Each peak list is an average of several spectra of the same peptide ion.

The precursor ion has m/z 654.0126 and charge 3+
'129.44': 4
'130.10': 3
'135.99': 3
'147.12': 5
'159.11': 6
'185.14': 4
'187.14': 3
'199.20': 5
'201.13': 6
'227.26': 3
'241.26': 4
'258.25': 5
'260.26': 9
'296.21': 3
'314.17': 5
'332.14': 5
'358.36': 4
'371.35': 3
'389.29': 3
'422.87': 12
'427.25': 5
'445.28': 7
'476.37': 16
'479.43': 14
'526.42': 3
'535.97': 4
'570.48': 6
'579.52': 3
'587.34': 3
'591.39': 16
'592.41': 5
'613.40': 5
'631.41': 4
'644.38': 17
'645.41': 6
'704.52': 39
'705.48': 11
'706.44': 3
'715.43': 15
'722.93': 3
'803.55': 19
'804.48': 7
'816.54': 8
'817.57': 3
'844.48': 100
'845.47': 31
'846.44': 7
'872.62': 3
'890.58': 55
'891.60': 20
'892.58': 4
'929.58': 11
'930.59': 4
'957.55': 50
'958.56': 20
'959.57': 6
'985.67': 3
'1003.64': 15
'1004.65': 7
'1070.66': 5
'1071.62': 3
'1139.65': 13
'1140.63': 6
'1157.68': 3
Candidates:
  TRPSSDAELLSVIDSEIK - 99%
Modifications: none
Calculated monoisotopic mass: 1959.0161 Da
Intensity explained: 83%
Backbone bonds with an ion: 13 of 17
Fragment assignments:
y_1	147.12
y_2	260.26
y_3	389.29
y_4	476.37
y_5	591.39
y_5^2	296.21
y_6	704.52
y_7	803.55
y_8	890.58
y_9	1003.64
b_2	258.25
b_6	644.38
b_7	715.43
b_7^2	358.36
b_8	844.48
b_8^2	422.87
b_9	957.55
b_9^2	479.43
b_10	1070.66
b_10^2	535.97
b_11	1157.68
b_11^2	579.52
y_3-H2O	371.35
y_8-H2O	872.62
y_9-H2O	985.67
b_2-NH3	241.26
b_11-H2O	1139.65
a_8	816.54
a_9 or y_17^2	929.58
y_5 iso1	592.41
b_6 iso1	645.41
y_6 iso1	705.48
y_7 iso1	804.48
b_8 iso1	845.47
y_8 iso1	891.60
b_9 iso1	958.56
y_9 iso1	1004.65
b_10 iso1	1071.62

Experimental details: Organism(s): Zea mays. MS/MS fragmentation: HCD. Fragment masses are of low resolution, good to about 0.5 m/z.